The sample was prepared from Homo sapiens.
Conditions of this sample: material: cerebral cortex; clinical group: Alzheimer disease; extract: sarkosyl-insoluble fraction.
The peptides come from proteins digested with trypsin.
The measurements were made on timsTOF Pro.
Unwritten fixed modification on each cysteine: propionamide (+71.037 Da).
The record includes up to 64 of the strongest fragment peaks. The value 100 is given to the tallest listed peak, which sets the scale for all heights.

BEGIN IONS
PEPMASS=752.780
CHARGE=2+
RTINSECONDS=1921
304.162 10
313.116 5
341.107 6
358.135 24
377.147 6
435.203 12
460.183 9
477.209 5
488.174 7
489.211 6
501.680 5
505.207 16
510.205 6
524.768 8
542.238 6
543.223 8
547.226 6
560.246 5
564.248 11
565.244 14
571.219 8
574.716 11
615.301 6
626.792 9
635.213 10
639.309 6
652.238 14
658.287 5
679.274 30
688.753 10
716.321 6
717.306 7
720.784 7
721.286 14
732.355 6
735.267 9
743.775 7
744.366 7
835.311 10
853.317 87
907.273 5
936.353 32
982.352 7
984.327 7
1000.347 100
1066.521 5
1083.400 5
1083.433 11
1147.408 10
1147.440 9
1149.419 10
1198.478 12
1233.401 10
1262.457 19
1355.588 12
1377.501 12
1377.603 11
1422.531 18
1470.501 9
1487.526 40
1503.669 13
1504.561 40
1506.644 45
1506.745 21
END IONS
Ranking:
- GANDFM(+15.99)CDEMER (confidence 0.99)
Formula: C58H89N17O24S3 | Calculated monoisotopic mass: 1503.5429 Da | Intensity explained: 53% | Bonds covered: 9 of 11 | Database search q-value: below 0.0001 | Source protein: T-complex protein 1 subunit alpha (TCP1, P17987) | Position in protein: 379-390 | Species: Homo sapiens | Observed mass: 1503.545 Da
Ion assignments:
304.162: y2
435.203: y3
564.248: y4
679.274: y5
853.317: y6
1000.347: y7
1147.408: y8
1262.457: y9
688.753: y10^2
358.135: b4
505.207: b5
652.238: b6
547.226: y4-NH3
835.311: y6-H2O
936.353: y7-CH4SO
982.352: y7-H2O
341.107: b4-NH3
488.174: b5-NH3
635.213: b6-NH3
477.209: a5
720.784: parent-CH4SO^2
743.775: parent-H2O^2
1504.561: parent
377.147: internal NDF